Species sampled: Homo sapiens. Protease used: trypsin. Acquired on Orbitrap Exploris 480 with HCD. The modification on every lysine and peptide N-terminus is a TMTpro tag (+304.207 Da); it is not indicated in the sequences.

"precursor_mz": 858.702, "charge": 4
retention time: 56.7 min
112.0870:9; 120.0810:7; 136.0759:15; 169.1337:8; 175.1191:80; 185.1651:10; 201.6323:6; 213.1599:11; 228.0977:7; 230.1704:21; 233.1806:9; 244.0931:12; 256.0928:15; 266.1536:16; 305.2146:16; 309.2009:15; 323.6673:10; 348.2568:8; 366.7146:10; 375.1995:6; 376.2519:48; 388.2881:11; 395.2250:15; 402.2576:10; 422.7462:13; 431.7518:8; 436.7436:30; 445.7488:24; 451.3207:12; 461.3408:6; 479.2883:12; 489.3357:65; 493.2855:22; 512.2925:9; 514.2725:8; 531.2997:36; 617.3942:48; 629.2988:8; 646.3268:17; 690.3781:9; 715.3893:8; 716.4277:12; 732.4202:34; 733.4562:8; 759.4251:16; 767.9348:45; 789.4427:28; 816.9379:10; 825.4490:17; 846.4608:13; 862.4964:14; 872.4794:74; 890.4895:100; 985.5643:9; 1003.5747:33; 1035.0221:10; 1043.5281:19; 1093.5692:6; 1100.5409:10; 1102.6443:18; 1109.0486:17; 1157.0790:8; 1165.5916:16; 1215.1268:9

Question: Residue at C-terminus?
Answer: Arginine (R)

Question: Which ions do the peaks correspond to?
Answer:
m/z 890.4895: b6
m/z 175.1191: y1
m/z 872.4794: b6-H2O
m/z 489.3357: b2
m/z 617.3942: b3
m/z 376.2519: b1
m/z 767.9348: y11++
m/z 531.2997: y4
m/z 732.4202: b4
m/z 1003.5747: b7
m/z 789.4427: b5
m/z 493.2855: y10+++
m/z 1043.5281: y16++
m/z 1102.6443: b8
m/z 1109.0486: y17++
m/z 825.4490: y12++
m/z 646.3268: y5
m/z 305.2146: intact tag
m/z 266.1536: y4++
m/z 759.4251: y11-NH3++
m/z 1165.5916: y18++
m/z 136.0759: immonium Y
m/z 862.4964: a6
m/z 244.0931: QD internal
m/z 213.1599: IV internal
m/z 185.1651: IV-CO internal
m/z 1035.0221: y16-NH3++
m/z 816.9379: y12-NH3++
m/z 323.6673: y5++
m/z 1100.5409: y17-NH3++
m/z 402.2576: y3
m/z 985.5643: b7-H2O
m/z 512.2925: y11+++
m/z 112.0870: immonium R-NH3
m/z 1215.1268: y19++
m/z 715.3893: b4-NH3
m/z 629.2988: y5-NH3
m/z 348.2568: a1
m/z 514.2725: y4-NH3
m/z 1157.0790: y18-NH3++
m/z 461.3408: a2
m/z 201.6323: y3++

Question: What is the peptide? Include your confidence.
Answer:
#1 AIQDGTIVLMGTYDDGATKLNDEARR: very high

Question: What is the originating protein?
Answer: Protein FAM3C (FAM3C, Q92520), residues 138 to 163.

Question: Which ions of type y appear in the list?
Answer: y1, y3, y4, y5, y10, y11, y12, y16, y17, y18 and y19.